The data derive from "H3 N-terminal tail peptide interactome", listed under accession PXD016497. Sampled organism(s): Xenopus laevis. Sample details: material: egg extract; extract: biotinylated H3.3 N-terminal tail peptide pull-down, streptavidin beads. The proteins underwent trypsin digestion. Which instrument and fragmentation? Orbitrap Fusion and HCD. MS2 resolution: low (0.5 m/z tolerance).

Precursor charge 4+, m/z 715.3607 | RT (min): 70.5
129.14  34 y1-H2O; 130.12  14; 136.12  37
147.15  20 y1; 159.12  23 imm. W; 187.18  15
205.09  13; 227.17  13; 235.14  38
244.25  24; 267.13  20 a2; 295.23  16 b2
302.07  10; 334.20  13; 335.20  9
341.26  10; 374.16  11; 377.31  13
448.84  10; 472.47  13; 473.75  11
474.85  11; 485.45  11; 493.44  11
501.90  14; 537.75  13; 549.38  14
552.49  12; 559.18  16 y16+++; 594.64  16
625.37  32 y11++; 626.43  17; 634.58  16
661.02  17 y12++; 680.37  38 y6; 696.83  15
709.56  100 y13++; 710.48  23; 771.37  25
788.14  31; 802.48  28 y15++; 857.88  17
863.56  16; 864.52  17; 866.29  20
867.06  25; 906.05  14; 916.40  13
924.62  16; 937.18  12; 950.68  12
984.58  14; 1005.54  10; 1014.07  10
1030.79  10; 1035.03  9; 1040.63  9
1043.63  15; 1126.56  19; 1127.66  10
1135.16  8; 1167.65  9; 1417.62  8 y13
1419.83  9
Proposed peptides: {"FFADWLISM[Oxidation]GASVPAPTNKEPPTHTK": "90%"}
Chemical formula: C131H196N32O38S
Theoretical neutral mass: 2857.4109 Da
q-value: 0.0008
From protein: MGC78939 protein (st13.S, Q6DEC8)
Protein positions: 30-55
Measured neutral mass: 2857.414 Da
Residues the ladder does not order: A3-G10, S12-V13, P16-E20, P21-T25